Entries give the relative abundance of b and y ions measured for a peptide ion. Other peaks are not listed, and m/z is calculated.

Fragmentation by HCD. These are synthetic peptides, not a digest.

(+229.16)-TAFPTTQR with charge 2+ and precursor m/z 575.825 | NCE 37
- 175.119, 0.89 = y1
- 303.178, 0.04 = y2
- 331.218, 0.18 = b1
- 402.255, 0.39 = b2
- 505.273, 0.04 = y4
- 549.323, 1.00 = b3
- 602.326, 0.38 = y5
- 646.376, 0.07 = b4
- 747.424, 0.24 = b5
- 749.394, 0.20 = y6
- 820.431, 0.36 = y7
- 848.472, 0.12 = b6
- 976.530, 0.20 = b7

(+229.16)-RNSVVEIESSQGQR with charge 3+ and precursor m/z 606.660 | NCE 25
- 457.766, 1.00 = b6(2+)
- 514.309, 0.33 = b7(2+)
- 578.830, 0.67 = b8(2+)
- 662.322, 0.67 = y6
- 791.364, 0.67 = y7

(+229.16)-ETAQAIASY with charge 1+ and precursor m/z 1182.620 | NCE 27
- 359.213, 0.09 = b1
- 460.260, 0.10 = b2
- 531.298, 0.17 = b3
- 659.356, 0.49 = b4
- 730.393, 0.90 = b5
- 843.477, 1.00 = b6
- 914.514, 0.66 = b7
- 1001.547, 0.33 = b8

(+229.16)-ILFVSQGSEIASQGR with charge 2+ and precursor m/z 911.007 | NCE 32
- 175.119, 0.14 = y1
- 232.140, 0.07 = y2
- 343.254, 1.00 = b1
- 360.199, 0.05 = y3
- 447.231, 0.11 = y4
- 456.338, 0.83 = b2
- 518.268, 0.13 = y5
- 603.407, 0.76 = b3
- 631.352, 0.22 = y6
- 702.475, 0.55 = b4
- 760.395, 0.05 = y7
- 789.507, 0.19 = b5
- 847.427, 0.08 = y8
- 904.448, 0.32 = y9
- 917.566, 0.12 = b6
- 974.587, 0.08 = b7
- 1032.507, 0.17 = y10
- 1061.619, 0.06 = b8
- 1119.539, 0.80 = y11
- 1190.662, 0.21 = b9
- 1218.607, 0.50 = y12
- 1303.746, 0.13 = b10
- 1365.676, 0.63 = y13
- 1374.783, 0.11 = b11
- 1461.815, 0.04 = b12
- 1478.760, 0.73 = y14
- 1589.874, 0.02 = b13
- 1646.895, 0.06 = b14

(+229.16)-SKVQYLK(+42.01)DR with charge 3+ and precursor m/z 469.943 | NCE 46
- 175.119, 0.41 = y1
- 290.146, 0.09 = y2
- 445.297, 1.00 = b2
- 460.251, 0.23 = y3
- 544.366, 0.12 = b3
- 573.336, 0.21 = y4
- 672.424, 0.04 = b4
- 736.399, 0.19 = y5
- 864.457, 0.03 = y6

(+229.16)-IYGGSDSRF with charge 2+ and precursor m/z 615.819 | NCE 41
- 166.086, 0.05 = y1
- 322.187, 0.03 = y2
- 343.254, 0.42 = b1
- 409.219, 1.00 = y3
- 506.318, 0.19 = b2
- 524.246, 0.02 = y4
- 533.280, 0.04 = b8(2+)
- 563.339, 0.13 = b3
- 620.361, 0.15 = b4
- 668.300, 0.02 = y6
- 707.393, 0.10 = b5
- 725.321, 0.10 = y7
- 822.419, 0.57 = b6
- 888.385, 0.18 = y8
- 909.452, 0.07 = b7

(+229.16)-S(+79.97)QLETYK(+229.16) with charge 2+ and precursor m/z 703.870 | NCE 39
- 376.276, 1.00 = y1
- 397.169, 0.26 = b1
- 525.227, 0.04 = b2
- 539.339, 0.54 = y2
- 638.311, 0.10 = b3
- 640.387, 0.84 = y3
- 767.354, 0.05 = b4
- 769.429, 0.43 = y4
- 882.513, 0.29 = y5
- 1010.572, 0.13 = y6

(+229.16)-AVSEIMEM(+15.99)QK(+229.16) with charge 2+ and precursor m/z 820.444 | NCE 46
- 301.207, 1.00 = b1
- 376.276, 0.28 = y1
- 400.276, 0.47 = b2
- 487.308, 0.48 = b3
- 504.334, 0.15 = y2
- 616.350, 1.00 = b4
- 729.434, 0.38 = b5
- 860.475, 0.16 = b6
- 989.518, 0.08 = b7

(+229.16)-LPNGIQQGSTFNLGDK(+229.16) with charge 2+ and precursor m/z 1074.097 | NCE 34
- 343.254, 1.00 = b1
- 376.276, 0.76 = y1
- 440.307, 0.04 = b2
- 491.303, 0.08 = y2
- 548.324, 0.29 = y3
- 554.350, 0.08 = b3
- 611.371, 0.12 = b4
- 661.408, 0.14 = y4
- 724.456, 0.18 = b5
- 775.451, 0.16 = y5
- 852.514, 0.14 = b6
- 902.973, 0.33 = y15(2+)
- 922.520, 0.12 = y6
- 980.573, 0.10 = b7
- 1023.567, 0.10 = y7
- 1037.594, 0.04 = b8
- 1110.599, 0.08 = y8
- 1124.626, 0.04 = b9
- 1167.621, 0.24 = y9
- 1225.674, 0.04 = b10
- 1295.679, 0.10 = y10
- 1372.742, 0.02 = b11
- 1423.738, 0.12 = y11
- 1486.785, 0.04 = b12
- 1593.843, 0.04 = y13
- 1599.869, 0.02 = b13
- 1771.918, 0.04 = b15
- 1804.939, 0.12 = y15

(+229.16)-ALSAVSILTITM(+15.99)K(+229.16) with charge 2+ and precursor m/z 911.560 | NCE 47
- 301.207, 1.00 = b1
- 376.276, 0.32 = y1
- 414.291, 0.58 = b2
- 501.323, 0.81 = b3
- 572.361, 0.77 = b4
- 671.429, 0.46 = b5
- 758.461, 0.50 = b6
- 871.545, 0.09 = b7
- 984.629, 0.06 = b8
- 1085.677, 0.02 = b9

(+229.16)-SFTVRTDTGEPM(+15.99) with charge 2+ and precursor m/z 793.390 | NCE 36
- 166.053, 0.30 = y1
- 263.106, 0.90 = y2
- 317.202, 0.22 = b1
- 461.271, 0.04 = b6(2+)
- 464.271, 0.13 = b2
- 518.785, 0.98 = b7(2+)
- 565.318, 0.20 = b3
- 569.309, 0.08 = b8(2+)
- 597.819, 0.14 = b9(2+)
- 662.341, 1.00 = b10(2+)
- 664.387, 0.20 = b4
- 710.867, 0.20 = b11(2+)
- 820.488, 0.02 = b5
- 1036.562, 0.06 = b7
- 1194.632, 0.03 = b9
- 1323.674, 0.14 = b10

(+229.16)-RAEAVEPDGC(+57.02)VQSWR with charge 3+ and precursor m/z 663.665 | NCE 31
- 175.119, 0.12 = y1
- 293.679, 0.10 = b3(2+)
- 329.198, 0.06 = b4(2+)
- 361.198, 0.02 = y2
- 378.732, 0.15 = b5(2+)
- 443.253, 1.00 = b6(2+)
- 448.230, 0.08 = y3
- 491.780, 0.10 = b7(2+)
- 549.293, 0.52 = b8(2+)
- 552.748, 0.35 = y9(2+)
- 576.289, 0.12 = y4
- 577.804, 0.06 = b9(2+)
- 657.819, 0.12 = b10(2+)
- 675.357, 0.12 = y5
- 707.353, 0.06 = b11(2+)
- 756.457, 0.10 = b5
- 771.383, 0.10 = b12(2+)
- 814.899, 0.04 = b13(2+)
- 835.388, 0.06 = y6
- 885.499, 0.33 = b6
- 892.409, 0.38 = y7
- 907.938, 0.04 = b14(2+)
- 1007.436, 0.17 = y8
- 1097.579, 0.04 = b8
- 1104.489, 0.65 = y9
- 1233.532, 0.06 = y10
- 1332.600, 0.02 = y11
- 1403.637, 0.02 = y12